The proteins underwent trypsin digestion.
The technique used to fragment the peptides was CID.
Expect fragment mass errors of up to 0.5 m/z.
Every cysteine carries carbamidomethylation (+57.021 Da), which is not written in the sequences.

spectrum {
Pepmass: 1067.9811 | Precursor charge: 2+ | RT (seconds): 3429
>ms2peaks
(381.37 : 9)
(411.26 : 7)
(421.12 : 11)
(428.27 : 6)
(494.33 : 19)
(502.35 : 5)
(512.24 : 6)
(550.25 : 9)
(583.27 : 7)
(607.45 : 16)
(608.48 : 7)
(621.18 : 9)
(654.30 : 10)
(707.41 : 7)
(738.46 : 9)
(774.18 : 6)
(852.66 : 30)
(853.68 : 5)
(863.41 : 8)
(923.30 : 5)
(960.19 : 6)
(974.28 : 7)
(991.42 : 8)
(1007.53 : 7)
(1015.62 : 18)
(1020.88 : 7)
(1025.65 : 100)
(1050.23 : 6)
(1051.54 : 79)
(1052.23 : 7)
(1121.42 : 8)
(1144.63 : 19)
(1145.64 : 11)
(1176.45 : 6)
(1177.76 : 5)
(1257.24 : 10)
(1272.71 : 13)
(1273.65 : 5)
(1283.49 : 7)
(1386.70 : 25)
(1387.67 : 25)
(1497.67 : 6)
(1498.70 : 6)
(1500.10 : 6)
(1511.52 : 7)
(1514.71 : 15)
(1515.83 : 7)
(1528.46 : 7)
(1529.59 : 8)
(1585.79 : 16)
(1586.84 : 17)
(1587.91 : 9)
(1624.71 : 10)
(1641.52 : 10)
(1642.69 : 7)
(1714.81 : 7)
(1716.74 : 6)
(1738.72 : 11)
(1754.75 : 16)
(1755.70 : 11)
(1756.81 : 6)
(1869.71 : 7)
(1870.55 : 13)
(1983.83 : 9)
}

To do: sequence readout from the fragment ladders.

The 2+ precursor ion, m/z 1067.9811, has neutral mass 2133.948 Da.

y ladder as read from the C-terminus, with water plus a proton (19.018) as the base:
y 381.37: +362.35 = a gap of unknown composition
y 494.33: +112.96 = L/I
y 607.45: +113.12 = L/I
y 738.46: +131.01 = M
y 852.66: +114.20 = N
y 1015.62: +162.96 = Y
y 1144.63: +129.01 = E
y 1272.71: +128.08 = K/Q
y 1386.70: +113.99 = N
y 1514.71: +128.01 = K/Q
y 1585.79: +71.08 = A
y 1714.81: +129.02 = E
From: last y ion; to: whole peptide (MH+); difference: 420.14 = a gap of unknown composition

b series, read from the N-terminus, beginning at a proton (1.007):
b 421.12: +420.11 = a gap of unknown composition
b 550.25: +129.13 = E
b 621.18: +70.93 = A
b 863.41: +242.23 = a gap consistent with E + L/I, or K/Q + N
b 991.42: +128.01 = K/Q
b 1283.49: +292.07 = a gap consistent with E + Y
b 1528.46: +244.97 = a gap consistent with M + N
b 1641.52: +113.06 = L/I
b 1754.75: +113.23 = L/I
b 1869.71: +114.96 = D
Remaining mass between the last b ion and MH+ - H2O: 247.23 = a gap consistent with C(+57.02) + S

Sequence with mass gaps: <gap 420.11>EA(K/Q)N(K/Q)EYNMLLD<gap 247.23>. L is written for L/I.

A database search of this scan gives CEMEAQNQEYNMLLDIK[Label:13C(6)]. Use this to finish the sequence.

420.11 = C[Carbamidomethyl]EM (calculated 420.114)
247.23 = IK[Label:13C(6)] (calculated 247.199)
The whole peptide comes to 2133.948 Da, against 2133.948 measured.

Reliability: 0.99
Ions assigned: {"y3": 381.37, "b3": 421.12, "y4": 494.33, "b4": 550.25, "y5": 607.45, "y5 iso1": 608.48, "b5": 621.18, "y6": 738.46, "y7": 852.66, "y7 iso1": 853.68, "b7": 863.41, "b8-NH3": 974.28, "b8": 991.42, "y8": 1015.62, "y9": 1144.63, "y9 iso1": 1145.64, "y10": 1272.71, "y10 iso1": 1273.65, "b10": 1283.49, "y11": 1386.70, "y11 iso1": 1387.67, "y12-NH3": 1497.67, "y12-NH3 iso1": 1498.70, "b12-NH3": 1511.52, "y12": 1514.71, "y12 iso1": 1515.83, "b12": 1528.46, "b12 iso1": 1529.59, "y13": 1585.79, "y13 iso1": 1586.84, "b13-NH3": 1624.71, "b13": 1641.52, "b13 iso1": 1642.69, "y14": 1714.81, "b14": 1754.75, "b14 iso1": 1755.70, "b15": 1869.71}